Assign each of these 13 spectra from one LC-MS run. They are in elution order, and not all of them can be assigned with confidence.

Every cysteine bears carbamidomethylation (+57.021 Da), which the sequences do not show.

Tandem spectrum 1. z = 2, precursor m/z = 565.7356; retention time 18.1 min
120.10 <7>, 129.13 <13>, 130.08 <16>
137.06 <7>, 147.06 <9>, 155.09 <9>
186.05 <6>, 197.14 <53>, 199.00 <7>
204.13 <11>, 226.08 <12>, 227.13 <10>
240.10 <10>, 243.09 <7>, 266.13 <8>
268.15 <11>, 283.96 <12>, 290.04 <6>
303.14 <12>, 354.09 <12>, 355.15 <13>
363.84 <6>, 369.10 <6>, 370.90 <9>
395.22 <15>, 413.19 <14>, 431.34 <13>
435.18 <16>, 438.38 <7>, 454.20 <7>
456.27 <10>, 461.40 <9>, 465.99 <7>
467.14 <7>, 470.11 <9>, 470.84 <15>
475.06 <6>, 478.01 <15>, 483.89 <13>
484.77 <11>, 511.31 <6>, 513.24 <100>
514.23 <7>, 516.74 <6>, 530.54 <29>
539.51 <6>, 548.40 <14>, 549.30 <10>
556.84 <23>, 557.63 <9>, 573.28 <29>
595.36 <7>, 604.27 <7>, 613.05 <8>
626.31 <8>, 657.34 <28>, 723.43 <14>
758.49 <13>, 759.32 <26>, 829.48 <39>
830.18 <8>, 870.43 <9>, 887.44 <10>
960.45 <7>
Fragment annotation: 155.09 is y1, 283.96 is y2, 413.19 is y3, 573.28 is y4, 759.32 is y5, 887.44 is y6, 137.06 is y1-H2O, 266.13 is y2-H2O, 395.22 is y3-H2O, 870.43 is y6-NH3, 226.08 is b2-H2O, 354.09 is b3-H2O, 355.15 is b3-NH3, 829.48 is b6-H2O, 830.18 is b6-NH3, 556.84 is p-H2O 2+
First choice: ENQWCEEK[Label:13C(6)15N(2)] (prob. 0.99)
Mods: a heavy SILAC label on K8 | Cleavages seen: 6 of 7 | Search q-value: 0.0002 | Protein match: S-phase kinase-associated protein 1 (SKP1, P63208) | Residues: 156-163

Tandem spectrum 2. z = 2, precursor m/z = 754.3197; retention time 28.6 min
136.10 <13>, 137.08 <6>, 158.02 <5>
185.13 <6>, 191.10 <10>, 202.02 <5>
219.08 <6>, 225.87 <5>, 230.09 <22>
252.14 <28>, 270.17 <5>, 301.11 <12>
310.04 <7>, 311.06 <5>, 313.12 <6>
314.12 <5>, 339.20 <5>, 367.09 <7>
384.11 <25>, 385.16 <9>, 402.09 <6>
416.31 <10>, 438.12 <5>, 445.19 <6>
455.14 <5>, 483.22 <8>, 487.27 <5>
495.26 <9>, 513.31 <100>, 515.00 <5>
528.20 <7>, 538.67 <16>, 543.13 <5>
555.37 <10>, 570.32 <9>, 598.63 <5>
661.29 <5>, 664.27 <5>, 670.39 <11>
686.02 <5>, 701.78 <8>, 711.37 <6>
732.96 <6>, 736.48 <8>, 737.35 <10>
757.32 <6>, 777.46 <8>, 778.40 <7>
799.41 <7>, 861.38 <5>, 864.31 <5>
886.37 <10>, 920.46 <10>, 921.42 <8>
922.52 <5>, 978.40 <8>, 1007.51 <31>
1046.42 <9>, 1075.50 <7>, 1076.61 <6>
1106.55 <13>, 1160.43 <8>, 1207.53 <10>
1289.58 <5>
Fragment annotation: 185.13 is y1, 314.12 is y2, 555.37 is y4, 670.39 is y5, 799.41 is y6, 886.37 is y7, 1046.42 is y8, 1160.43 is y9, 1289.58 is y10, 219.08 is b2, 202.02 is b2-NH3, 445.19 is b4-NH3, 191.10 is a2
First choice: AFENCSEDLQER[Label:13C(6)15N(4)] (prob. 0.90)
Mods: a heavy SILAC label on R12 | Cleavages seen: 9 of 11 | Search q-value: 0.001 | Protein match: Carbonyl reductase [NADPH] 3 (CBR3, O75828) | Residues: 146-157

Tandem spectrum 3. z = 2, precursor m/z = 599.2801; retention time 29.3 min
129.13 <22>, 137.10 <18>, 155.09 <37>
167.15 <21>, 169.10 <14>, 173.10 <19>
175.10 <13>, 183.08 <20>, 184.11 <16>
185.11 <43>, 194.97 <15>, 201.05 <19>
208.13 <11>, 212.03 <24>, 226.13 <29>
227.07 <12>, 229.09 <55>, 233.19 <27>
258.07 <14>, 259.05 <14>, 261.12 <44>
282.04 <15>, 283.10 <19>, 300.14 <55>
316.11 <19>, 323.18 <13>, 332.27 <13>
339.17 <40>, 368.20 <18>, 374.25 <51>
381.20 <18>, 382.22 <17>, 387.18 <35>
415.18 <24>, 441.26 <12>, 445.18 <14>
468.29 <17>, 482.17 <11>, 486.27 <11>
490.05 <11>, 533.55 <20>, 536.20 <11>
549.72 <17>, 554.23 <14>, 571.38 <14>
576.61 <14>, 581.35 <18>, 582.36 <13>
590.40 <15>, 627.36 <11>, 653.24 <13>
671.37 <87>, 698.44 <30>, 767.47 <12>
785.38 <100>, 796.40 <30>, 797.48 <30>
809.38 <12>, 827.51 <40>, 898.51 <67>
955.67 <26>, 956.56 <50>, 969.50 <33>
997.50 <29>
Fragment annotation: 185.11 is y1, 316.11 is y2, 445.18 is y3, 671.37 is y5, 785.38 is y6, 898.51 is y7, 969.50 is y8, 229.09 is b2, 300.14 is b3, 167.15 is y1-H2O, 212.03 is b2-NH3, 283.10 is b3-NH3, 201.05 is a2, 590.40 is p-H2O 2+
First choice: NNALNPEEMR[Label:13C(6)15N(4)] (prob. 0.99)
Mods: a heavy SILAC label on R10 | Cleavages seen: 7 of 9 | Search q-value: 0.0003 | Protein match: Importin subunit alpha-7 (KPNA6, O60684) | Residues: 19-28

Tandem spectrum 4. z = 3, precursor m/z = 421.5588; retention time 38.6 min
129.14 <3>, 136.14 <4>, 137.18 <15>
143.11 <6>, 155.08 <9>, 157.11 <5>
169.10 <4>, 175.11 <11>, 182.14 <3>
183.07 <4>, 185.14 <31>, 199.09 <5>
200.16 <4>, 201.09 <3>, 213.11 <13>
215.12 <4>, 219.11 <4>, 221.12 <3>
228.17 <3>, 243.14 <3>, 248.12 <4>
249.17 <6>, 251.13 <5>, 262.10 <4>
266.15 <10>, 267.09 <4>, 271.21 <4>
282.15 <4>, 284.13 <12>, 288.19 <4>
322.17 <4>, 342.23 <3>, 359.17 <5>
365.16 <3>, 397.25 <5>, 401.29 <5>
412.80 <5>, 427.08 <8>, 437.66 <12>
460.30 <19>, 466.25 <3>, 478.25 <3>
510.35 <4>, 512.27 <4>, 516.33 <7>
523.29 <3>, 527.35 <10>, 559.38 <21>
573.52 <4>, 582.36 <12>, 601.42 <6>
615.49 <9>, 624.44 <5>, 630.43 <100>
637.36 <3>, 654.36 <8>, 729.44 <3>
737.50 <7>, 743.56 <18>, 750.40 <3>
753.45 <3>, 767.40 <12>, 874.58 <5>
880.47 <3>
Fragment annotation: 155.08 is y1, 284.13 is y2, 397.25 is y3, 510.35 is y4, 624.44 is y5, 737.50 is y6, 874.58 is y7, 437.66 is y7 2+, 582.36 is y9 2+, 753.45 is b6, 137.18 is y1-H2O, 266.15 is y2-H2O
First choice: VCEHLNLLEK[Label:13C(6)15N(2)] (prob. 0.90)
Mods: a heavy SILAC label on K10 | Cleavages seen: 8 of 9 | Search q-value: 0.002

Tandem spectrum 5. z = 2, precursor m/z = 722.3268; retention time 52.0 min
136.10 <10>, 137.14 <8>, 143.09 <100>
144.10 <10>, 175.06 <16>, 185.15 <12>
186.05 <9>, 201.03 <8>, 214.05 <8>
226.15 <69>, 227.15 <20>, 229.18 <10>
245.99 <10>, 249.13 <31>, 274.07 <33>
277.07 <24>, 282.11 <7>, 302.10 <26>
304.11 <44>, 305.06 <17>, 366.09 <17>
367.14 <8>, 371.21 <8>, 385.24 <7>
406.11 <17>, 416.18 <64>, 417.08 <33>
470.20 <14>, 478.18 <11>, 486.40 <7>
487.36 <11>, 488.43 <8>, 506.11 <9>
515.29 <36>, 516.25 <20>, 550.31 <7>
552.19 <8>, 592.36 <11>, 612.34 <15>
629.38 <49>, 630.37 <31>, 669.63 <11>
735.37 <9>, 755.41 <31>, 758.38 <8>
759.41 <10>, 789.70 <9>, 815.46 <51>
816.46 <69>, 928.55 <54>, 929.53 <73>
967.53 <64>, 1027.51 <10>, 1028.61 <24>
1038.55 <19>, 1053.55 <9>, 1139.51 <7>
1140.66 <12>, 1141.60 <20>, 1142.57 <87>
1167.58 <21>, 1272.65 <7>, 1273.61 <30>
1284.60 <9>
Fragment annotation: 185.15 is y1, 592.36 is y4, 755.41 is y5, 967.53 is y7, 1038.55 is y8, 1167.58 is y9, 277.07 is b2, 406.11 is b3, 249.13 is a2, 136.10 is immonium Y
First choice: FEEAPDYMYLR[Label:13C(6)15N(4)] (prob. 0.85)
Mods: a heavy SILAC label on R11 | Cleavages seen: 6 of 10 | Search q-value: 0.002 | Protein match: Casein kinase I isoform alpha (CSNK1A1, P48729) | Residues: 268-278

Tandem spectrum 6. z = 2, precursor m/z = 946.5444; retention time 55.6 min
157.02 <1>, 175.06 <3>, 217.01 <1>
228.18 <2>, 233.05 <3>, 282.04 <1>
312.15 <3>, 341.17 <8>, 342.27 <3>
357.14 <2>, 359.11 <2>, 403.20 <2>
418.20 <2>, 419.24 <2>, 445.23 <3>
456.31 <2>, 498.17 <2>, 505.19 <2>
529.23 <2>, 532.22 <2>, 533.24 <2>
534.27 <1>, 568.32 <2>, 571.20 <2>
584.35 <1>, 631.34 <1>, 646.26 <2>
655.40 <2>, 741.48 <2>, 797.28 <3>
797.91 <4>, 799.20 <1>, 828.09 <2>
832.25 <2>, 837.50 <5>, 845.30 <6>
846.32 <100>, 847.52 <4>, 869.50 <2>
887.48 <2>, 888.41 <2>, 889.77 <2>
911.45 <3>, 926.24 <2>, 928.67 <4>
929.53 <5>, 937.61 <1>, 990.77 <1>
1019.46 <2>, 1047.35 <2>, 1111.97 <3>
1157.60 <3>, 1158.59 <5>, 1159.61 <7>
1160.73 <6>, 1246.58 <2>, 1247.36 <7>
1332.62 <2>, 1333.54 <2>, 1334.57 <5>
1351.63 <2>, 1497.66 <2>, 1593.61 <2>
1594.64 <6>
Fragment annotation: -
First choice: no peptide assigned

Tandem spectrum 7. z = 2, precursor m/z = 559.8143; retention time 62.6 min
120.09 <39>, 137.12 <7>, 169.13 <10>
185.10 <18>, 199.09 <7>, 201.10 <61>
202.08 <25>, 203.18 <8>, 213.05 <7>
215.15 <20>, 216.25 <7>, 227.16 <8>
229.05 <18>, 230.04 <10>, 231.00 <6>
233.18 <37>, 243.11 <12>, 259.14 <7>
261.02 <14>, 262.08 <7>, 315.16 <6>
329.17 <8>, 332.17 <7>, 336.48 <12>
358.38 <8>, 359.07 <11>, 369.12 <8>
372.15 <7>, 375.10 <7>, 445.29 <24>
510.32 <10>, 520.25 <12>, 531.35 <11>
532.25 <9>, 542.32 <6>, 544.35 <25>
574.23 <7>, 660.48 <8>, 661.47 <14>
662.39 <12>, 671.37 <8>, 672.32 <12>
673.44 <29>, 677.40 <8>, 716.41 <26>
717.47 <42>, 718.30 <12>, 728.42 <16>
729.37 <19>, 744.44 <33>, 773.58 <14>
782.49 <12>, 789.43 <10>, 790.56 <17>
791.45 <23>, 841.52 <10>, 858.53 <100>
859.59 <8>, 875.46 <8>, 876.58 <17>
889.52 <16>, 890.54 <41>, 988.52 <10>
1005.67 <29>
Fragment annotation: 185.10 is y1, 332.17 is y2, 445.29 is y3, 544.35 is y4, 673.44 is y5, 744.44 is y6, 858.53 is y7, 1005.67 is y8, 375.10 is b3, 315.16 is y2-NH3, 988.52 is y8-NH3, 243.11 is b2-H2O, 233.18 is a2, 120.09 is immonium F, 859.59 is y7 13C
First choice: IFNAEVLFR[Label:13C(6)15N(4)] (prob. 0.99)
Mods: a heavy SILAC label on R9 | Cleavages seen: 8 of 8 | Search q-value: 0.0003 | Protein match: Developmentally-regulated GTP-binding protein 2 (DRG2, P55039) | Residues: 212-220

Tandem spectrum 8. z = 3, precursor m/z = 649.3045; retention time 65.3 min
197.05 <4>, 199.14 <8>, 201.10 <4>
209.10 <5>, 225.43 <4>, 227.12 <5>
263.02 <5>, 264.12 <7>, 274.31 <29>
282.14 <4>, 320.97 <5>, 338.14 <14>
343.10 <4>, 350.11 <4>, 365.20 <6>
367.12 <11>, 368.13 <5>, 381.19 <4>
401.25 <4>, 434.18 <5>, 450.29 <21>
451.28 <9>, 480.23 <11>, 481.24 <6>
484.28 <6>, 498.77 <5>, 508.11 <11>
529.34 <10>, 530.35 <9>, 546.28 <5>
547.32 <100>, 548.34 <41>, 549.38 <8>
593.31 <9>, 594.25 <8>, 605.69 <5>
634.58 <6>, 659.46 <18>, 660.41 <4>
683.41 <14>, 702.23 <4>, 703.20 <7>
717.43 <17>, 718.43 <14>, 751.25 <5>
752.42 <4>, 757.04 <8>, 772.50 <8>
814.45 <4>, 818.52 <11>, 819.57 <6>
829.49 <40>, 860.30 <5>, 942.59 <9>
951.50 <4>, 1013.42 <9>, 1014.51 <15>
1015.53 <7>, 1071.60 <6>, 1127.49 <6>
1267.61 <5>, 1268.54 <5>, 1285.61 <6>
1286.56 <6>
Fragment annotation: 365.20 is y3, 814.45 is y7, 951.50 is y8, 1268.54 is y11, 683.41 is y12 2+, 757.04 is y13 2+, 320.97 is b2, 434.18 is b3
First choice: CCLFPFGLHCTGMPIK[Label:13C(6)15N(2)] (prob. 0.70)

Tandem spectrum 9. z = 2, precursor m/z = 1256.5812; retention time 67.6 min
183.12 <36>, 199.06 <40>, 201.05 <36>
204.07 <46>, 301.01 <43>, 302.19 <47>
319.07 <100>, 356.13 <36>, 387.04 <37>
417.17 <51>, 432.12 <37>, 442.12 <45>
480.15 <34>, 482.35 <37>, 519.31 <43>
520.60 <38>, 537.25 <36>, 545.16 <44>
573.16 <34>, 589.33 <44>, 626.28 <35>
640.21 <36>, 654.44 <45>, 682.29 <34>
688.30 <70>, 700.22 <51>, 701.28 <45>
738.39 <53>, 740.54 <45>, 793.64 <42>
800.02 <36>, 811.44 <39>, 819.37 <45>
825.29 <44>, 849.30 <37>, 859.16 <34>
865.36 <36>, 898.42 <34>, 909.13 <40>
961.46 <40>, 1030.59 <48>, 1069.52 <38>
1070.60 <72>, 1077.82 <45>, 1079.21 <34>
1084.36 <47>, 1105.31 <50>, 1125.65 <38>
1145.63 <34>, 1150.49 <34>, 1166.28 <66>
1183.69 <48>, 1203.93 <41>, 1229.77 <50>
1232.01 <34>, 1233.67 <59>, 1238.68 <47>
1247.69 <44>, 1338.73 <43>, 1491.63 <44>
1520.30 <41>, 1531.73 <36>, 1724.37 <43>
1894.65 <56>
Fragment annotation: 302.19 is y2, 417.17 is y3, 688.30 is y6, 1070.60 is y10, 1233.67 is y11, 319.07 is b3, 432.12 is b4, 1166.28 is b10, 301.01 is b3-H2O, 1247.69 is p-H2O 2+
First choice: CSAIWSEDGCIYPATIASIDFK[Label:13C(6)15N(2)] (prob. 0.90)
Mods: a heavy SILAC label on K22 | Cleavages seen: 8 of 21 | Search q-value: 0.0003 | Protein match: Survival motor neuron protein (SMN1, Q16637) | Residues: 98-119

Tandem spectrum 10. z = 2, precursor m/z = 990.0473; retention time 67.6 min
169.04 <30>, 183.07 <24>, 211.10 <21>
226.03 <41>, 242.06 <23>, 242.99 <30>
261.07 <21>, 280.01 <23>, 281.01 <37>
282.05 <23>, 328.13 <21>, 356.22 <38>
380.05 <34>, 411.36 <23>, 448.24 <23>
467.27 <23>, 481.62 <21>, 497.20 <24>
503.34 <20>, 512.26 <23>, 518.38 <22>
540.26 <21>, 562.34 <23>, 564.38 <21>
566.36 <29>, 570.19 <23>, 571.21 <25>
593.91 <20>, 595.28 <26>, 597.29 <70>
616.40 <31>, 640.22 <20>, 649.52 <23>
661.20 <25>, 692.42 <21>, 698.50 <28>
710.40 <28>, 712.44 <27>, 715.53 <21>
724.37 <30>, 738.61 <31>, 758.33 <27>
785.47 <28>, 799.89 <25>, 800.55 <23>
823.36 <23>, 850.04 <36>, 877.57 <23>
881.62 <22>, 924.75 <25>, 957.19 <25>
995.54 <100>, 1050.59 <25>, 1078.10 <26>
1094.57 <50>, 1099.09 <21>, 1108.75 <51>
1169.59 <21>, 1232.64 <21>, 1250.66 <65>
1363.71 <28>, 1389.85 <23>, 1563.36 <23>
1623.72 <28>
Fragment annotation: 597.29 is y5, 698.50 is y6, 785.47 is y7, 995.54 is y9, 1094.57 is y10, 1250.66 is y12, 1363.71 is y13, 261.07 is b2, 503.34 is b4, 616.40 is b5, 1232.64 is y12-H2O, 712.44 is b6-NH3
First choice: FINQLLGVVPLSTPTEDK[Label:13C(6)15N(2)] (prob. 0.99)
Mods: a heavy SILAC label on K18 | Cleavages seen: 9 of 17 | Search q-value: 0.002 | Protein match: N-alpha-acetyltransferase 25, NatB auxiliary subunit (NAA25, Q14CX7) | Residues: 384-401

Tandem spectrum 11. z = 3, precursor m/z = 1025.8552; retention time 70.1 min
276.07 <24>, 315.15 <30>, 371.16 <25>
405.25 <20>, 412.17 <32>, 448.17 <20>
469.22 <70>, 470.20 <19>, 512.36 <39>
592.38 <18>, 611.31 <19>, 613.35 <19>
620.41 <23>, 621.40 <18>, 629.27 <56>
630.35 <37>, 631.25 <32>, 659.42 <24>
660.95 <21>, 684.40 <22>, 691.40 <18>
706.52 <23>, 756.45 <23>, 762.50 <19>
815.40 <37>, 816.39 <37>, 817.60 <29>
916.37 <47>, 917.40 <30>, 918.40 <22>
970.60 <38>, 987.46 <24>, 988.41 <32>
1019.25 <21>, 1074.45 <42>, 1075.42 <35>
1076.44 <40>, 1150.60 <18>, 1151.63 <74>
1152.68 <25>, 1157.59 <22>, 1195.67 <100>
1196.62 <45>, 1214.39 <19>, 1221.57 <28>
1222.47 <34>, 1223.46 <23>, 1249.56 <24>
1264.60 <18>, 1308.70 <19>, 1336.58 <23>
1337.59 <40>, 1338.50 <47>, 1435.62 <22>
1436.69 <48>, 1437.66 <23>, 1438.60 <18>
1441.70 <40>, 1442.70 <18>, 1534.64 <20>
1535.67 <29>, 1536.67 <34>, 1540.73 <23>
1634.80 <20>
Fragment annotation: -
First choice: unknown

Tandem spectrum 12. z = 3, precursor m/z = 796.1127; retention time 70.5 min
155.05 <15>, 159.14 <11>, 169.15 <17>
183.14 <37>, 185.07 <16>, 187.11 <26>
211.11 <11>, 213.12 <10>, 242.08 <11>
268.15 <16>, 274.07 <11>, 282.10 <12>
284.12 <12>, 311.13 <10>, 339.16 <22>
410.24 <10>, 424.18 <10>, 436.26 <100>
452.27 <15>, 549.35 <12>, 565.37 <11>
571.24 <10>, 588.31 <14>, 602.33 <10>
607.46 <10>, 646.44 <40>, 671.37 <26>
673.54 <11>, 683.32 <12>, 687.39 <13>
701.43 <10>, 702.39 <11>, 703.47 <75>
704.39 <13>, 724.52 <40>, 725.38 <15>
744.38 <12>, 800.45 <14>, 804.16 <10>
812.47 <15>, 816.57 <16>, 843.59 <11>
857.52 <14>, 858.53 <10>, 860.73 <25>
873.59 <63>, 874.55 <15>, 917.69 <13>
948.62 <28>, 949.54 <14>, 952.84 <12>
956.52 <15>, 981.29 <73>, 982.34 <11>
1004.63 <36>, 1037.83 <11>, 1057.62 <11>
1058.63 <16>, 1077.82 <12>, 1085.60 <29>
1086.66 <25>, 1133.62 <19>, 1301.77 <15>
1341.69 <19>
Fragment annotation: 155.05 is y1, 268.15 is y2, 339.16 is y3, 436.26 is y4, 549.35 is y5, 646.44 is y6, 703.47 is y7, 816.57 is y8, 873.59 is y9, 1004.63 is y10, 1301.77 is y13, 843.59 is y17 2+, 213.12 is b2, 701.43 is b6, 800.45 is b7, 857.52 is b8, 956.52 is b9, 1085.60 is b10, 282.10 is b3-H2O, 683.32 is b6-H2O, 185.07 is a2, 1057.62 is a10, 159.14 is immonium W, 704.39 is y7 13C, 874.55 is y9 13C, 1086.66 is b10 13C
First choice: IVSWSQVGVEPSIMGIGPIPAIK[Label:13C(6)15N(2)] (prob. 0.99)
Mods: a heavy SILAC label on K23 | Cleavages seen: 16 of 22 | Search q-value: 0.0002 | Protein match: Acetyl-CoA acetyltransferase, cytosolic (ACAT2, Q9BWD1) | Residues: 280-302

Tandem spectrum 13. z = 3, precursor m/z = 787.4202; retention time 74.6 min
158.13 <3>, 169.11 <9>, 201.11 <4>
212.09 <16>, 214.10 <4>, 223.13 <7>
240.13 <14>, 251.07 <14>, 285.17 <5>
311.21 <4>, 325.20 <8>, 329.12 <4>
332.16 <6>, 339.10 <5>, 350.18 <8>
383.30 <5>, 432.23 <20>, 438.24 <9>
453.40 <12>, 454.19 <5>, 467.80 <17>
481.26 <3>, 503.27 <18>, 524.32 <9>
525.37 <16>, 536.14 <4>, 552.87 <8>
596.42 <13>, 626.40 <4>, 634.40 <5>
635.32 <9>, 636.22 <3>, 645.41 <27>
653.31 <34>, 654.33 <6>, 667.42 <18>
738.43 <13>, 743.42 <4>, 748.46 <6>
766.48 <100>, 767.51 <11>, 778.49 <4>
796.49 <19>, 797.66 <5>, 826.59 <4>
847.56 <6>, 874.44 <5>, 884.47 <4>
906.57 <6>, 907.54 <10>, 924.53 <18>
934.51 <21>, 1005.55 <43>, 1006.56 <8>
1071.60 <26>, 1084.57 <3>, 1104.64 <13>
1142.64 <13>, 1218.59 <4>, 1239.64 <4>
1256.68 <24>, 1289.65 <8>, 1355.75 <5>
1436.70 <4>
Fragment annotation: 212.09 is y2, 325.20 is y3, 438.24 is y4, 525.37 is y5, 596.42 is y6, 667.42 is y7, 796.49 is y8, 924.53 is y9, 1071.60 is y10, 1142.64 is y11, 1256.68 is y12, 1355.75 is y13, 251.07 is b2, 350.18 is b3, 481.26 is b4, 653.31 is b6, 766.48 is b7, 432.23 is b8 2+, 934.51 is b9, 467.80 is b9 2+, 1005.55 is b10, 503.27 is b10 2+, 1104.64 is b11, 552.87 is b11 2+, 1218.59 is b12, 1289.65 is b13, 645.41 is b13 2+, 1436.70 is b14, 847.56 is b16 2+, 778.49 is y8-H2O, 907.54 is y9-NH3, 1239.64 is y12-NH3, 332.16 is b3-H2O, 635.32 is b6-H2O, 748.46 is b7-H2O, 223.13 is a2, 738.43 is a7, 636.22 is b6-H2O 13C, 654.33 is b6 13C, 767.51 is b7 13C, 797.66 is y8 13C, 1006.56 is b10 13C
First choice: HLVMGDIPAAVNAFQEAASLLGK[Label:13C(6)15N(2)] (prob. 0.99)
Mods: a heavy SILAC label on K23 | Cleavages seen: 19 of 22 | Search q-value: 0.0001 | Protein match: Nuclear autoantigenic sperm protein (NASP, P49321) | Residues: 53-75

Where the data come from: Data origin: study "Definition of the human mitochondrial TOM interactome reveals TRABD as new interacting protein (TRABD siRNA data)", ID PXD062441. The material is from Homo sapiens. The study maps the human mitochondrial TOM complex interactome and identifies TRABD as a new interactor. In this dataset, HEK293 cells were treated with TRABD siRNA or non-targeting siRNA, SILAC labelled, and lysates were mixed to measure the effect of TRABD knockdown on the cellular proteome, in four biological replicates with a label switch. Recorded for this sample: strain: HEK293 Flp-In T-REx; material: whole cell lysate; medium: SILAC DMEM high glucose with 10% dialyzed FBS; time: 72 h after siRNA transfection; silac mix: TRABD siRNA versus non-targeting siRNA. Enzymatic digestion was performed using trypsin. MS/MS on Orbitrap Ascend, fragmentation by HCD. Fragments were measured at unit resolution, so match them within 0.5 m/z.